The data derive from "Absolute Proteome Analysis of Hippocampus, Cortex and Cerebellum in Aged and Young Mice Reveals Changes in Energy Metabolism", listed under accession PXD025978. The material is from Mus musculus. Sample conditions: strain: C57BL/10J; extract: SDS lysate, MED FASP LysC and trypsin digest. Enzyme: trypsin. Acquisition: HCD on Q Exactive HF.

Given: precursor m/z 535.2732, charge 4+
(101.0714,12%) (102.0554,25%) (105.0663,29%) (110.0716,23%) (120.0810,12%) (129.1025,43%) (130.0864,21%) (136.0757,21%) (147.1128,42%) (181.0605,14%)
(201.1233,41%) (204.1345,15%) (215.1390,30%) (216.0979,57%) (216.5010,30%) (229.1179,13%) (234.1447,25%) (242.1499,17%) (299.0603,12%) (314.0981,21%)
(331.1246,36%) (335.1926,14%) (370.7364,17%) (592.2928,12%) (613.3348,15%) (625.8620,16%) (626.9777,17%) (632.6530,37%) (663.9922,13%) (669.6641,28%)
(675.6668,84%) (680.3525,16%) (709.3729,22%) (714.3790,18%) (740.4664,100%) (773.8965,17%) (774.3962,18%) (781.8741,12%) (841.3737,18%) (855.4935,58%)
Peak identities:
147.1128  y_1
234.1447  y_2
335.1926  y_3
592.2928  y_5
632.6530  y_15³⁺
675.6668  y_16³⁺
709.3729  b_11²⁺
773.8965  b_12²⁺
129.1025  y_1-H2O
130.0864  y_1-NH3
215.1390  a_2
101.0714  imm(Q)
102.0554  imm(E)
136.0757  imm(Y)
774.3962  b_12²⁺ 13C
Proposed peptides: {"LEEYERRLLSQEEQTSK": "90%"}
Molecular formula: C90H148N26O34 | Calculated monoisotopic mass: 2137.0651 Da | Precursor mass error: -0.7 ppm | Explained intensity: 40% | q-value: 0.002 | Precursor neutral mass: 2137.064 Da | Residues the ladder does not order: E3-Q11, E13-Q14